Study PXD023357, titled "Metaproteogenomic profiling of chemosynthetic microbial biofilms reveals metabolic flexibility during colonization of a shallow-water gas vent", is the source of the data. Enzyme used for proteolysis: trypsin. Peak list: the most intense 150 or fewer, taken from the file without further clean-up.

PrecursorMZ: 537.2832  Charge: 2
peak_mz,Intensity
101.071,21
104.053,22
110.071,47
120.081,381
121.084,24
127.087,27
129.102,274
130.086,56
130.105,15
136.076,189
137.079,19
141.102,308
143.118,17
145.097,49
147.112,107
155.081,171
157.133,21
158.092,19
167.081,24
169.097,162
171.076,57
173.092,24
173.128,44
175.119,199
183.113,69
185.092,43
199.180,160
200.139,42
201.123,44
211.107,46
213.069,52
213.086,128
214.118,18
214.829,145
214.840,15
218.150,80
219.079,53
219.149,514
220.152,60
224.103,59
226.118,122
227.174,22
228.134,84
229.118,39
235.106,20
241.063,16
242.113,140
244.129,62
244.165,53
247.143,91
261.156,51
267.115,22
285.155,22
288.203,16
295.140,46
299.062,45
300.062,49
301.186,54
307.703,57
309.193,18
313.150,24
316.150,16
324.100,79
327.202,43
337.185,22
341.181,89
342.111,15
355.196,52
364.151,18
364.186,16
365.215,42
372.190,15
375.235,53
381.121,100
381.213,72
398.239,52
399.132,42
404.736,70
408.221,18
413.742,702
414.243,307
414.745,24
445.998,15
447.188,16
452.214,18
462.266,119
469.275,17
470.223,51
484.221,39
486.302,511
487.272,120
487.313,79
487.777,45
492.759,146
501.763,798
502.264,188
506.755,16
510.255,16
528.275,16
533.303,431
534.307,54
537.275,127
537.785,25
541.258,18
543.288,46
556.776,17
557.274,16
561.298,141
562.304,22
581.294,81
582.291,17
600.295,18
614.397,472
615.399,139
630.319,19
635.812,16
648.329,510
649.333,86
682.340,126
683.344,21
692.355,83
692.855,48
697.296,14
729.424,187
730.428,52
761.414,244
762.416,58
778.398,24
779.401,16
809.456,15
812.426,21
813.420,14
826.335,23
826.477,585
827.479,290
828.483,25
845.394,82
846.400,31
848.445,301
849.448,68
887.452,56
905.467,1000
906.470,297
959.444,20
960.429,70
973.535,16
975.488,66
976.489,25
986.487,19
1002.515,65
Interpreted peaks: 175.119: y1 +R, 288.203: y2 +I, 375.235: y3 +S, 462.266: y4 +S, 533.303: y5 +A, 648.329: y6 +D, 761.414: y7 +L, 381.213: y7^2, 848.445: y8 +S, 905.467: y9 +G, 1002.515: y10 +P, 501.763: y10^2, 169.097: b2 +AP, 226.118: b3 +G, 313.150: b4 +S, 541.258: b6 +LD, 158.092: y1-NH3, 630.319: y6-H2O, 887.452: y9-H2O, 492.759: y10-H2O^2, 295.140: b4-H2O, 408.221: b5-H2O, 141.102: a2, 285.155: a4, 528.275: p-H2O^2, 224.103: int(PGS-H2O), 242.113: int(PGS), 316.150: int(SLD), 355.196: int(PGSL), 470.223: int(PGSLD), 502.264: y10^2 M+1, 534.307: y5 M+1, 649.333: y6 M+1, 762.416: y7 M+1, 849.448: y8 M+1, 906.470: y9 M+1
Putative peptide: APGSLDASSIR
Confidence: secure
Also possible: none found
Modifications: none | Chemical formula: C44H76N14O17 | Precursor mass error: +0.5 ppm | Share of listed intensity explained: 39% | Bond coverage: 10 of 10 | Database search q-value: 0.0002 | Measured neutral mass: 1072.552 Da